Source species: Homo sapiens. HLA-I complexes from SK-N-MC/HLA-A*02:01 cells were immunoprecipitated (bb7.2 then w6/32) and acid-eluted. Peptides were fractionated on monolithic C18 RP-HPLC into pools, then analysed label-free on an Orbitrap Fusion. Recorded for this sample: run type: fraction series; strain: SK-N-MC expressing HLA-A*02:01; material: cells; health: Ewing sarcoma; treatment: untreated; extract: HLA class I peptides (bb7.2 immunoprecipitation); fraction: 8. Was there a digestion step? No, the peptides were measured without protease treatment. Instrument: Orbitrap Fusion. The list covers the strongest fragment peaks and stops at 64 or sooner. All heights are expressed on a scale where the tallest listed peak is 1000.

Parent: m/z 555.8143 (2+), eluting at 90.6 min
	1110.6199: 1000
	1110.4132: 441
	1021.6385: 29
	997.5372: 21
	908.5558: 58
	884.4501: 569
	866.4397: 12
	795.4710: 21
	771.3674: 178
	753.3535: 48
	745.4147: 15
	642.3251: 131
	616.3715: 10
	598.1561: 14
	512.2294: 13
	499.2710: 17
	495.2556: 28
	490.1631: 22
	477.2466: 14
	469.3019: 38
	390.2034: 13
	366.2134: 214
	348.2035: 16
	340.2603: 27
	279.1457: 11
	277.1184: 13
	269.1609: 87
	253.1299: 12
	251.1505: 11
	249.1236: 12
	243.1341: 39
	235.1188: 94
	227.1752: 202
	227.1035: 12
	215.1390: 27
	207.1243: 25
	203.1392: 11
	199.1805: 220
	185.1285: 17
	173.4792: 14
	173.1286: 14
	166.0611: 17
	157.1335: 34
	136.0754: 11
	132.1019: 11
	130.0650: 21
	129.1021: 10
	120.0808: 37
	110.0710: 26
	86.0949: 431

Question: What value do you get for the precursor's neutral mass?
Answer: 1109.614 Da = 2 × (m/z − 1.00728).

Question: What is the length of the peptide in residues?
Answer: It contains 9 residues.

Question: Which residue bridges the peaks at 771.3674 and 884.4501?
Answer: The gap is 113.0827, which matches leucine or isoleucine (L/I), residue mass 113.0841.

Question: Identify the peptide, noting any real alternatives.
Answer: LLLEFEPHL - 99%

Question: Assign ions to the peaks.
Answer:
86.09: Imm-L/I
110.07: Imm-H
120.08: Imm-F
132.10: y1+
199.18: a2+
207.12: internal PH-CO
215.14: internal LE-CO
227.10: internal EP
227.18: b2+
235.12: internal PH
243.13: internal LE
249.12: internal EF-CO
251.15: y2-H2O+
269.16: y2+
277.12: internal EF
340.26: b3+
348.20: y3-H2O+
366.21: y3+
390.20: internal LEF
469.30: b4+
477.25: y4-H2O+
495.26: y4+
499.27: y8++
616.37: b5+
642.33: y5+
745.41: b6+
753.35: y6-H2O+
771.37: y6+
866.44: y7-H2O+
884.45: y7+
997.54: y8+
1110.62: parent+

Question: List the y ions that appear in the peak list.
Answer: y1, y2, y3, y4, y5, y6, y7 and y8.